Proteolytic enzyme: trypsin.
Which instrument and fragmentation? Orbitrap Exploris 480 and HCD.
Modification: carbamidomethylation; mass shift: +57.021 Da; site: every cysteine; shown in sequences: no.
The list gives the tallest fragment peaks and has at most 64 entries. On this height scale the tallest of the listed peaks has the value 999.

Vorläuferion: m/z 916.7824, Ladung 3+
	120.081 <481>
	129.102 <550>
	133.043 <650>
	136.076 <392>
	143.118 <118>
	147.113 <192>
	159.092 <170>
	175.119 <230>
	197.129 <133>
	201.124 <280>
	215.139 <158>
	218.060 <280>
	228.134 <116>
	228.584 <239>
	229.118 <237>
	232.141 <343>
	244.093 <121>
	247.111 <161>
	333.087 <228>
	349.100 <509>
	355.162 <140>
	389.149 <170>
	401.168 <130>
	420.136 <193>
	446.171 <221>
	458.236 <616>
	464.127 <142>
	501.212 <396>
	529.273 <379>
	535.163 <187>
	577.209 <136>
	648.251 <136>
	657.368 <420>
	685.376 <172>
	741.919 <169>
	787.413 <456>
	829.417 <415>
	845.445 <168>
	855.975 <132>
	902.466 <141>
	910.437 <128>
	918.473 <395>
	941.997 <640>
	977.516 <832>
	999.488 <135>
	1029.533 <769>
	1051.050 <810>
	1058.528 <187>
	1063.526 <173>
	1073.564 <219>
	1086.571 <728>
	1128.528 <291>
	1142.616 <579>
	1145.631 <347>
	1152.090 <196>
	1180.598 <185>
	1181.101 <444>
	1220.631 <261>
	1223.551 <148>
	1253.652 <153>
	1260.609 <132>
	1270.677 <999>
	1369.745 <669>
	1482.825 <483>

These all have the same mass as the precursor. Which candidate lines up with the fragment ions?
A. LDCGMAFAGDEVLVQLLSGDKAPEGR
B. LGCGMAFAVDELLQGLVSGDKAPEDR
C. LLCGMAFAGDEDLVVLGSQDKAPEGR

A fits best. b and y ion matches: 26 for A, 2 for B and 5 for C.

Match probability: 0.99
Peak annotations: 120.081 imm(F), 133.043 imm(C(cam)), 175.119 y1, 201.124 a2, 218.060 internal CG, 228.134 internal VQ, 229.118 b2, 232.141 y2, 244.093 internal AGD, 333.087 internal DCG, 349.100 internal CGM, 355.162 internal APEG, 389.149 b3, 401.168 internal GDEV, 420.136 internal CGMA, 446.171 b4, 458.236 y4, 464.127 internal DCGM, 529.273 y5, 577.209 b5, 648.251 b6, 657.368 y6, 685.376 y13++, 741.919 y14++, 829.417 y8, 855.975 y16++, 941.997 y18++, 977.516 y19++, 1029.533 y10, 1051.050 y20++, 1086.571 y21++, 1142.616 y11, 1152.090 y22++, 1180.598 y23++, 1181.101 y23++ isotope, 1253.652 y12-NH3, 1260.609 y24++, 1270.677 y12, 1369.745 y13, 1482.825 y14